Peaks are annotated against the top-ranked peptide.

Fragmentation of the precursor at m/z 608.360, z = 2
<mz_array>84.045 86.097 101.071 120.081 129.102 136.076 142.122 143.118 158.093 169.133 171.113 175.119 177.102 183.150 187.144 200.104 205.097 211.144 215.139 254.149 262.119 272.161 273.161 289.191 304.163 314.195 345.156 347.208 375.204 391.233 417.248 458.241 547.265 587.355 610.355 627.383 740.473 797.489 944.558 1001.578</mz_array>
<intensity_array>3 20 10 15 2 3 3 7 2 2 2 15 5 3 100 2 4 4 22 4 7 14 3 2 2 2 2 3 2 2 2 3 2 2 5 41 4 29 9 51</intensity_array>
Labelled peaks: 187.144: a2 | 1001.578: y9 | 627.383: y5 | 797.489: y7 | 215.139: b2 | 86.097: L/I immonium | 120.081: F immonium | 175.119: y1 | 272.161: b3 | 944.558: y8 | 262.119: int(GFG) | 143.118: int(LG-CO) | 610.355: y5-NH3 | 177.102: int(GF-CO) | 740.473: y6 | 254.149: b3-H2O | 211.144: int(LP) | 205.097: int(GF) | 183.150: int(LP-CO) | 458.241: b5-H2O | 84.045: E-H2O immonium | 417.248: y3 | 314.195: y5^2+ | 375.204: int(LGFG) | 158.093: y1-NH3 | 171.113: int(LG) | 304.163: y2
Candidate sequences:
1) TLGFGLPLLER 99%
Molecular formula: C57H94N14O15
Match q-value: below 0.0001
Species: Streptomyces peucetius

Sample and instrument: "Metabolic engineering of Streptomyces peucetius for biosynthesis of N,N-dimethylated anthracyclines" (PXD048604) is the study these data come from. The biological source of the sample is Streptomyces peucetius subsp. caesius. The peptides result from digestion with trypsin. Mass spectrometer Q Exactive HF, fragmentation HCD.